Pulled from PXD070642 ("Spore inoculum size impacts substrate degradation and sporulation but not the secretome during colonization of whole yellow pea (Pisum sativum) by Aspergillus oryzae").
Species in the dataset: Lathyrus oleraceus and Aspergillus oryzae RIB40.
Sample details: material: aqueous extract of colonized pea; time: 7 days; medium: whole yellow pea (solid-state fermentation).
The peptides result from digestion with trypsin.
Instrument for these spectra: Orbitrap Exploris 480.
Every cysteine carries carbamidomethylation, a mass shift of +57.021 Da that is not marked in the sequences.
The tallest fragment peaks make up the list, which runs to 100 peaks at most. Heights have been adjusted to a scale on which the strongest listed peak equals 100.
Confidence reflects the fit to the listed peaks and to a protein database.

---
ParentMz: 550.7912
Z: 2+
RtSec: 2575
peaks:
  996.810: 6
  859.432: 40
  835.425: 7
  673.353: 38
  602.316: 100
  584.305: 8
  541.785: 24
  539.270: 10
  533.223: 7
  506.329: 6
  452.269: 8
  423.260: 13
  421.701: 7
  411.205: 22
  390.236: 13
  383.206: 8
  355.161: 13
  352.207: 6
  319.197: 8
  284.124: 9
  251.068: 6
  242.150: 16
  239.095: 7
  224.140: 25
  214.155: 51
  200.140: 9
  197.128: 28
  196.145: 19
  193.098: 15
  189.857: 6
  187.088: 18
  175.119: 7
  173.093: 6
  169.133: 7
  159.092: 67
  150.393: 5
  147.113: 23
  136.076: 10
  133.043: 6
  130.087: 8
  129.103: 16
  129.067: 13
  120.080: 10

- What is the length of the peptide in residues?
  Residue count: 10.

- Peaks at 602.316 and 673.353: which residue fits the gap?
  For a gap of 71.037, the match is alanine (A), with residue mass 71.037.

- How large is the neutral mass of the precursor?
  The expression (m/z − 1.00728) × 2 evaluates to 1099.568 Da.

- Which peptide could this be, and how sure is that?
  QLWAPDAATK
Match confidence: confident

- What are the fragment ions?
    129.103 y(1)-H2O+
  130.087 y(1)-NH3+
  147.113 y(1)+
  159.092 immonium W
  173.093 int(AT)
  214.155 a(2)+
  224.140 b(2)-H2O+
  242.150 b(2)+
  284.124 int(APD)
  319.197 y(3)+
  355.161 int(APDA)
  390.236 y(4)+
  411.205 b(3)-NH3+
  541.785 p-H2O++
  584.305 y(6)-H2O+
  602.316 y(6)+
  673.353 y(7)+
  859.432 y(8)+

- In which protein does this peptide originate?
  DNA, SC005 (AO090005000698, Q2URT3, Aspergillus oryzae), residues 82 to 91.

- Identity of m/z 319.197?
  The peak at m/z 319.197 is the ion y(3)+, which here means the last 3 residues (ATK), charge 1+.